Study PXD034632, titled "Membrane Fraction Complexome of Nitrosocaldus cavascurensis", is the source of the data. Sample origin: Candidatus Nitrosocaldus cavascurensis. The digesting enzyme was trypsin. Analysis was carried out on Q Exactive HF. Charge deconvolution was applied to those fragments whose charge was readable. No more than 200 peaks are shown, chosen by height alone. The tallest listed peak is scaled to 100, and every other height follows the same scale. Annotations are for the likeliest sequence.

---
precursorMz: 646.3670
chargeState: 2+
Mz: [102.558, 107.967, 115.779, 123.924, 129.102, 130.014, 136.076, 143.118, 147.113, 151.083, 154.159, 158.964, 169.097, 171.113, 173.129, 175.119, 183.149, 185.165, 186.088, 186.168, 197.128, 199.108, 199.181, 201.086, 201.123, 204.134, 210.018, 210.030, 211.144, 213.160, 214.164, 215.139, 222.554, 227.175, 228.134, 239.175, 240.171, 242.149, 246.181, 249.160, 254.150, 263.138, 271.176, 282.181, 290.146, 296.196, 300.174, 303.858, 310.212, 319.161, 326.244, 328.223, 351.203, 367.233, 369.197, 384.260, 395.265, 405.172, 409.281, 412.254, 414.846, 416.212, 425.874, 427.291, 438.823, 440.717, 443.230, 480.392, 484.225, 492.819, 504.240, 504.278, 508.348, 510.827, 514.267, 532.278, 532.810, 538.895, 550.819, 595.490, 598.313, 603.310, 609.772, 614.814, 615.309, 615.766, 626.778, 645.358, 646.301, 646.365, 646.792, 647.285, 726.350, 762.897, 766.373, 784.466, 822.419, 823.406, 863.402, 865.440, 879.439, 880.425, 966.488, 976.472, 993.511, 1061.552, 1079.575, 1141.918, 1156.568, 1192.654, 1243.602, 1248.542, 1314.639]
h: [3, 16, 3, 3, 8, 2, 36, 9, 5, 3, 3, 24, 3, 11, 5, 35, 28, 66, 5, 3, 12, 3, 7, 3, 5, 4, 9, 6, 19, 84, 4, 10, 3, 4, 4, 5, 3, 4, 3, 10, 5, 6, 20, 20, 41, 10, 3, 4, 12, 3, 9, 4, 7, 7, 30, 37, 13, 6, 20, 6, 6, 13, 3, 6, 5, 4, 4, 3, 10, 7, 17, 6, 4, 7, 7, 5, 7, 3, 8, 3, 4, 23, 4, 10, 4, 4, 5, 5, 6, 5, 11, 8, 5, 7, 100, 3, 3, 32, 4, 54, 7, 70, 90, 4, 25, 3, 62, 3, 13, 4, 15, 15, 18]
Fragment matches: 136.08 immonium Y, 173.13 internal TV-CO, 175.12 y1, 185.17 a2, 186.17 a2 isotope, 197.13 internal LT-H2O, 199.18 internal LL-CO, 201.12 internal TV, 213.16 b2, 214.16 b2 isotope, 215.14 internal LT, 227.18 internal LL, 263.14 internal VY, 290.15 y2, 310.21 internal LLT-H2O, 326.24 b3, 328.22 internal LLT, 405.17 y3, 409.28 b4-H2O, 427.29 b4, 504.24 y4, 508.35 b5-H2O, 603.31 y5, 646.37 prec^2+, 766.37 y6, 865.44 y7, 966.49 y8, 1061.55 y9-H2O, 1079.58 y9, 1192.65 y10
Peptide matches:
  VLLTVYVVDDR | confident, 99%
Modified residues: none
Molecular formula: C59H98N14O18
Calculated monoisotopic mass: 1290.7184 Da
Matched intensity: 50%
Protein's organism: Candidatus Nitrosocaldus
Observed mass: 1290.719 Da